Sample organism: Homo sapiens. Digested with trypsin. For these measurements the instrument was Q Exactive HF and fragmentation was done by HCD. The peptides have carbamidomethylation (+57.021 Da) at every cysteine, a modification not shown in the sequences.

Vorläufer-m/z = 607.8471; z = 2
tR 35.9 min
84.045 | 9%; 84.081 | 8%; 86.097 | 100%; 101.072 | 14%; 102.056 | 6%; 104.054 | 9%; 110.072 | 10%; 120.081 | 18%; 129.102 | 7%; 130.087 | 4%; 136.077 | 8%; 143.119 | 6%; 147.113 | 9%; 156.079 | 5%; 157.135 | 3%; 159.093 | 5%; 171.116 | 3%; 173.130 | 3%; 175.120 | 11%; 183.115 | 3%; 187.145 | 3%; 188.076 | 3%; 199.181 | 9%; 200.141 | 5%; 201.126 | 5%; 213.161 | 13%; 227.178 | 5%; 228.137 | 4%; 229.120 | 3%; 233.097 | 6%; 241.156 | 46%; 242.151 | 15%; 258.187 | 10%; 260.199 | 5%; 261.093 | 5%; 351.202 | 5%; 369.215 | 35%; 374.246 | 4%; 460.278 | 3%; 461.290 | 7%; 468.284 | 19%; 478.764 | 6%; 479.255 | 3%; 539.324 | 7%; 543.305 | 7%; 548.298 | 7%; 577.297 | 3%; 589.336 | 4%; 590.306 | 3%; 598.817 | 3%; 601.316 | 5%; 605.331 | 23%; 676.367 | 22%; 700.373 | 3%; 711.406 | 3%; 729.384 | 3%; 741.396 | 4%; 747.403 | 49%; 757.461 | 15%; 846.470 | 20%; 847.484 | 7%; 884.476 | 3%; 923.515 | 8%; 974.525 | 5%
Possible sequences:
  (+27.99)-VIQVAAGSSNLK (prob. 90%)
Mods: formylation on the N-terminus; Precursor error: +10.7 ppm; Explained intensity: 66%; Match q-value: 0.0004; Protein match: Aldehyde dehydrogenase, mitochondrial (ALDH2, P05091); Location: 269-280; Order not fixed by the main ion series: V1-I2, G7-S9
Identified fragments:
- y1 +K, 147.113
- y2 +L, 260.199
- y3 +N, 374.246
- y6 +GSS, 605.331
- y7 +A, 676.367
- y8 +A, 747.403
- y9 +V, 846.470
- y10 +Q, 974.525
- b2 +(+27.99)-VI, 241.156
- b3 +Q, 369.215
- b4 +V, 468.284
- b5 +A, 539.324
- y1-H2O, 129.102
- y1-NH3, 130.087
- y8-H2O, 729.384
- y10-H2O^2, 478.764
- y10-NH3^2, 479.255
- b3-H2O, 351.202
- a2, 213.161
- internal-QV-CO, 200.141
- internal-QV, 228.137
- internal-IQ, 242.151
- imm. Q-NH3, 84.045
- imm. K-NH3, 84.081
- imm. L/I, 86.097
- imm. Q, 101.072